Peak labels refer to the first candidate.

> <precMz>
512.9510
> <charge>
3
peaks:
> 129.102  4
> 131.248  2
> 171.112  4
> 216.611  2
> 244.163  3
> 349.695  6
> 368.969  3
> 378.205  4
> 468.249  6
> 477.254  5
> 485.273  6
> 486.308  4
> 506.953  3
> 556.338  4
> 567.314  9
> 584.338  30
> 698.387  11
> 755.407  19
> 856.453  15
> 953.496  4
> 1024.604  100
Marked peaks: y2 +PK at 244.16, y5 +PSR at 584.34, y7 +GG at 698.39, y7(2+) at 349.70, y8 +G at 755.41, y8(2+) at 378.21, y9 +T at 856.45, b9 at 953.50, y1-H2O at 129.10, y5-NH3 at 567.31
Top candidate: [Acetyl]-M[Oxidation]HLIKTGGGPSRPK
Certainty: 90%
PTMs: acetylation on the N-terminus and oxidation on M1
Elemental formula: C66H113N21O19S
Share of listed intensity explained: 43%
Bonds covered: 5 of 13
Order not fixed by the main ion series: M1-K5, P10-R12, P13-K14

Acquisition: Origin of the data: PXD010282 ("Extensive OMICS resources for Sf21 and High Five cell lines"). The study's record names Spodoptera frugiperda and Trichoplusia ni. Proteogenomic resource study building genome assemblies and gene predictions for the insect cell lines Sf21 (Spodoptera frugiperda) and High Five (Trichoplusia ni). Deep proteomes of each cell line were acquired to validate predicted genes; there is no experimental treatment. Conditions of this sample: strain: High Five; material: cells; extract: tryptic peptides, high pH reversed-phase prefractionated; method: MaxQuant Andromeda peak list, HCD FTMS. Cleaved with trypsin. The software merged each recognised isotope cluster into one peak at charge 1.